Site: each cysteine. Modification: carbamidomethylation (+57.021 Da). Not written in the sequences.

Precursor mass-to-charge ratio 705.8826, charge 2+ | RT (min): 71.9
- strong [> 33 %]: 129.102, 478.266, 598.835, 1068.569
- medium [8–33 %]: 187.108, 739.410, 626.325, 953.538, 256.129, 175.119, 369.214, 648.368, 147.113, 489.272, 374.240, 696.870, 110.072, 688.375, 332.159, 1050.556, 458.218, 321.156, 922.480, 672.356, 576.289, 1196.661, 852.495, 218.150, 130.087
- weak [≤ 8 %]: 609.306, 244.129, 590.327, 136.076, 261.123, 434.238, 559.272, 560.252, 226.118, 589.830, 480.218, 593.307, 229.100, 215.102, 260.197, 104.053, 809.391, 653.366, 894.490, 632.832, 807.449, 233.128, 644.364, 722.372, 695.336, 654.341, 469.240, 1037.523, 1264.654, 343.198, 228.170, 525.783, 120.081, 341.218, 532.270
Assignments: y1 = 147.113 | y2 = 260.197 | y3 = 374.240 | y4 = 489.272 | y5 = 626.325 | y6 = 739.410 | y7 = 852.495 | y8 = 953.538 | y9 = 1068.569 | y10 = 1196.661 | y10^2 = 598.835 | y11^2 = 648.368 | b2 = 215.102 | b3 = 343.198 | b5 = 559.272 | b6 = 672.356 | b9 = 1037.523 | b10^2 = 576.289 | b11 = 1264.654 | b11^2 = 632.832 | y1-H2O = 129.102 | y1-NH3 = 130.087 | y9-H2O = 1050.556 | y9-H2O^2 = 525.783 | y10-H2O^2 = 589.830 | y10-NH3^2 = 590.327 | b6-H2O = 654.341 | a2 = 187.108 | a6 = 644.364 | int. VK = 228.170 | int. KD = 244.129 | int. LHDN = 480.218 | Imm-H = 110.072
Proposed peptide: DVKDTILHDNLK - 99%
Molecular formula: C61H103N17O21 | Monoisotopic mass: 1409.7514 Da | Mass error: -0.6 ppm | Explained intensity: 63% | Source protein: Guanine nucleotide-binding protein subunit alpha-13 (Gna13, P27601) | Protein positions: 361-372 | Organism: Mus musculus | Residues whose order the peaks leave open: none

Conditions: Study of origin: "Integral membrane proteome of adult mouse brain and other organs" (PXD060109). Sample: Mus musculus. Recorded for this sample: genotype: wild type; material: forebrain; extract: integral membrane fraction (carbonate-extracted); time: adult. Proteins were proteolysed with trypsin.